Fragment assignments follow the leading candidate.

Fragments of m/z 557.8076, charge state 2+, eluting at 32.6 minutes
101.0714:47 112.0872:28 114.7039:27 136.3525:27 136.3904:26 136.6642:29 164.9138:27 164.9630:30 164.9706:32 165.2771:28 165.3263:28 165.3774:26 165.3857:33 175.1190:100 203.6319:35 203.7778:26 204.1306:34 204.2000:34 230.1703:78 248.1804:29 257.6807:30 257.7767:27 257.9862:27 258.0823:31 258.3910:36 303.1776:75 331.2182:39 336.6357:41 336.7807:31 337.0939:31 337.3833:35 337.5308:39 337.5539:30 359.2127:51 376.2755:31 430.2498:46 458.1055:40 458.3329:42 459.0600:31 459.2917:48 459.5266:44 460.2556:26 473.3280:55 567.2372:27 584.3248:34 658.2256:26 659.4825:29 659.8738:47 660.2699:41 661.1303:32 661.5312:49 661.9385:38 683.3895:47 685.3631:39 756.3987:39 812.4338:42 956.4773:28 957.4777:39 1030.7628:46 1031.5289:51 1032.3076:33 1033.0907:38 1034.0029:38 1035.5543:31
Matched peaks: 175.12 [y1+], 303.18 [y2+], 685.36 [y6+], 756.40 [y7+], 359.21 [b1+], 430.25 [b2+], 584.32 [b4+], 683.39 [b5+], 812.43 [b6+], 331.22 [a1+], 101.07 [imm. Q], 112.09 [imm. R-NH3], 230.17 [intact tag]
Match: (+229.16)-EAPGVEQR (confidence 0.99)
Modified residues: a TMT 6/10/11-plex tag on the N-terminus; Molecular formula: C44[13C]4H80N13[15N]O16; Theoretical neutral mass: 1113.5981 Da; Mass error: +2.3 ppm; Bond coverage: 6 of 7; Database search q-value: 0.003; Species: Mus musculus; Observed mass: 1113.601 Da

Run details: Derived from Mus musculus. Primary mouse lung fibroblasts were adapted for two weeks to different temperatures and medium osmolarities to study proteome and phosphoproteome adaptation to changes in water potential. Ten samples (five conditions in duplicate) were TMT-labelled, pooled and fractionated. Sample details: material: primary lung fibroblasts; tmt channels: control, hypoosmotic, hyperosmotic, low temperature, high temperature (duplicates) mixed in one run. The proteins were cleaved with trypsin. Acquisition: HCD on Q Exactive.